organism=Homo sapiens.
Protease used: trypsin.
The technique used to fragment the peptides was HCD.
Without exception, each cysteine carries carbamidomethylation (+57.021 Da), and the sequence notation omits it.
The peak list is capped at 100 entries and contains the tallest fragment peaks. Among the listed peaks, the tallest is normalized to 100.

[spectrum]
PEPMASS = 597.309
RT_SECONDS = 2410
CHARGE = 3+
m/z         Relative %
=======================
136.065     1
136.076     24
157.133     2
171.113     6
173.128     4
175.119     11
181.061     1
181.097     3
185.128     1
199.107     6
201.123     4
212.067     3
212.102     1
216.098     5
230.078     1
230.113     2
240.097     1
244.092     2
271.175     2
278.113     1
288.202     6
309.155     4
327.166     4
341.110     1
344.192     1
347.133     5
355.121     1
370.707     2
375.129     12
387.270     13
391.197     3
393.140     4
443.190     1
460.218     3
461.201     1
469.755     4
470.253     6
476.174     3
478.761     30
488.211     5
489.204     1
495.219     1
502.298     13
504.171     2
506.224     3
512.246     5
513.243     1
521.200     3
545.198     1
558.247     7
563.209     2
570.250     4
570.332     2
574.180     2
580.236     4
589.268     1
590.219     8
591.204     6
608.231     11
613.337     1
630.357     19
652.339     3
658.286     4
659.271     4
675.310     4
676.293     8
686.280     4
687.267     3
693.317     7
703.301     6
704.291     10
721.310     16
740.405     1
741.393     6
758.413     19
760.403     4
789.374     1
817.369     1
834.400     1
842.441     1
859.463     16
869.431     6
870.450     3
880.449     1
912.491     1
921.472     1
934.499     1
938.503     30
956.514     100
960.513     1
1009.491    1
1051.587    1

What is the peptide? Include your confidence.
{"(+43.01)-IAQSDYIPTQQDVLR": "99%"}

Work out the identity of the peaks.
y1 +R 175.119, y2 +L 288.202, y3 +V 387.270, y4 +D 502.298, y5 +Q 630.357, y6 +Q 758.413, y7 +T 859.463, y8 +P 956.514, y8++ 478.761, b5 558.247, b6 +Y 721.310, b7 +I 834.400, y2-NH3 271.175, y5-NH3 613.337, y6-H2O 740.405, y6-NH3 741.393, y6-H2O++ 370.707, y7-NH3 842.441, y8-H2O 938.503, y8-H2O++ 469.755, y8-NH3++ 470.253, y9-H2O 1051.587, b6-H2O 703.301, b6-NH3 704.291, b7-NH3 817.369, a6 693.317, int. PT-CO 171.113, int. PT-H2O 181.097, int. PT 199.107, int. TQ-H2O 212.102, int. QS 216.098, int. TQ 230.113, int. QD 244.092, int. PTQ-H2O 309.155, int. PTQ 327.166, int. PTQQD 570.250, Imm-Y 136.076

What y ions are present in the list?
y1, y2, y3, y4, y5, y6, y7 and y8.